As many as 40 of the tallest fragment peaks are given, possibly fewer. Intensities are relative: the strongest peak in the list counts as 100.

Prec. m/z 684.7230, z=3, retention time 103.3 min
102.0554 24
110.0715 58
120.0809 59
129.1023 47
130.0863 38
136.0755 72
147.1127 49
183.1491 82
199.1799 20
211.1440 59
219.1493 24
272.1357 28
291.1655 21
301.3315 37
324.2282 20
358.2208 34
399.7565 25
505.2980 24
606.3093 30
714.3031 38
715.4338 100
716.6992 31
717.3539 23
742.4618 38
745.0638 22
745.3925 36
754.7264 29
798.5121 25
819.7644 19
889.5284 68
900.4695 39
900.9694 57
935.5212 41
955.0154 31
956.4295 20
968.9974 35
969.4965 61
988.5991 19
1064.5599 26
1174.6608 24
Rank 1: IPRYIVFVEGYPLTISGK [high]
Calculated mass: 2051.1455 Da
Error: +0.8 ppm
Explained intensity: 54%
Bond coverage: 10 of 17
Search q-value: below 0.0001
From protein: Medium-chain acyl-CoA ligase ACSF2, mitochondrial (Acsf2, Q8VCW8)
Order not fixed by the main ion series: I1-P2, R3-V6, P12-L13, T14-I15, S16-G17
Annotation:
| m/z | ion |
|---|---|
| 715.4338 | y7 |
| 183.1491 | a2 |
| 136.0755 | imm(Y) |
| 889.5284 | b7 |
| 120.0809 | imm(F) |
| 211.1440 | b2 |
| 147.1127 | y1 |
| 129.1023 | y1-H2O |
| 935.5212 | y9 |
| 742.4618 | b6 |
| 130.0863 | y1-NH3 |
| 358.2208 | y7++ |
| 1064.5599 | y10 |
| 505.2980 | y5 |
| 1174.6608 | b10 |
| 102.0554 | imm(E) |
| 291.1655 | y3 |
| 988.5991 | b8 |

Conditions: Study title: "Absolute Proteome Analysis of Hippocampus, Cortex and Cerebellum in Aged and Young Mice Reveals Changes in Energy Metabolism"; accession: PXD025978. The specimen is from Mus musculus. Conditions of this sample: strain: C57BL/10J; extract: SDS lysate, MED FASP LysC and trypsin digest. The digestion used trypsin. Fragmentation was carried out by HCD, with Q Exactive HF as the instrument.